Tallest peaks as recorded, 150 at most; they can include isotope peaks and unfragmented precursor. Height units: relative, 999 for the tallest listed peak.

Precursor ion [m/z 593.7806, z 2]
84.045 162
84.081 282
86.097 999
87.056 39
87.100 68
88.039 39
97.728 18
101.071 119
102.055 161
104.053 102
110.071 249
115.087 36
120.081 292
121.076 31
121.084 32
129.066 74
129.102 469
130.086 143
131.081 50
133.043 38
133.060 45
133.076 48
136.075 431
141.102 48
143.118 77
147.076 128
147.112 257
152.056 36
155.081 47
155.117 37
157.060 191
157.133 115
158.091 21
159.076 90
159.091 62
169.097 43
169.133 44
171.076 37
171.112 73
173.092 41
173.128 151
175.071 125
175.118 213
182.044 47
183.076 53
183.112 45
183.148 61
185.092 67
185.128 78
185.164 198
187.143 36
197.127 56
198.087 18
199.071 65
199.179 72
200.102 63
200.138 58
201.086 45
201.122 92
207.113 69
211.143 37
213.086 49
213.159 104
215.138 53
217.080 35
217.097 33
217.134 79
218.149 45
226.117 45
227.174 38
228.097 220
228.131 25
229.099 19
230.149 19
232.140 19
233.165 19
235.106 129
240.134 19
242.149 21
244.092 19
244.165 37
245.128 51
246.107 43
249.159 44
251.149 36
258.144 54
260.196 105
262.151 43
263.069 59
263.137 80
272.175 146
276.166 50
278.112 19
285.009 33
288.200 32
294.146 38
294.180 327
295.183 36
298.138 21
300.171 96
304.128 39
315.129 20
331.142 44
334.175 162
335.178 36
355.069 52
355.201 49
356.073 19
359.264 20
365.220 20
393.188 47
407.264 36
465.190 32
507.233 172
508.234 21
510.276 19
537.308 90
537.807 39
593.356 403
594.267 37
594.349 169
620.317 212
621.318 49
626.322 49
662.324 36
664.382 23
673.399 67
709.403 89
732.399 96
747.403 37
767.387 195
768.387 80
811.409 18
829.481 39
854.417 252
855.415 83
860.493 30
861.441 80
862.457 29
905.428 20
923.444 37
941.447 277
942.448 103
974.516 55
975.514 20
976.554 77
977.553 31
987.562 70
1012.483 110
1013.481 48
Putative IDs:
- SSASSFLNMSR	0.99
Calculated mass: 1185.5448 Da
Explained intensity: 32%
Bonds covered: 9 of 10
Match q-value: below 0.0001
From protein: AarF domain-containing protein kinase 1 (Adck1, Q9D0L4)
Organism: Mus musculus
Neutral mass: 1185.547 Da
Peaks accounted for:
immonium L/I 86.097
immonium N 87.056
immonium L/I M+1 87.100
immonium M 104.053
immonium F 120.081
immonium F M+1 121.084
a2 147.076
b2-H2O 157.060
y1-NH3 158.091
b2 175.071
y1 175.118
b3-H2O 228.097
b3-H2O M+1 229.099
b3 246.107
y2 262.151
b4-H2O 315.129
y3 393.188
y4 507.233
y4 M+1 508.234
y5 620.317
y5 M+1 621.318
y6 767.387
y6 M+1 768.387
y7 854.417
y7 M+1 855.415
y8-H2O 923.444
y8 941.447
y8 M+1 942.448
y9 1012.483
y9 M+1 1013.481

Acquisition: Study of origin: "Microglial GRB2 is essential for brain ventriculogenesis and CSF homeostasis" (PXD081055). The sample comes from Mus musculus. Sample details: material: whole brain; genotype: wild type (Grb2 fl/fl control). Digestion enzyme: trypsin. Run on Q Exactive Plus, fragmented with HCD.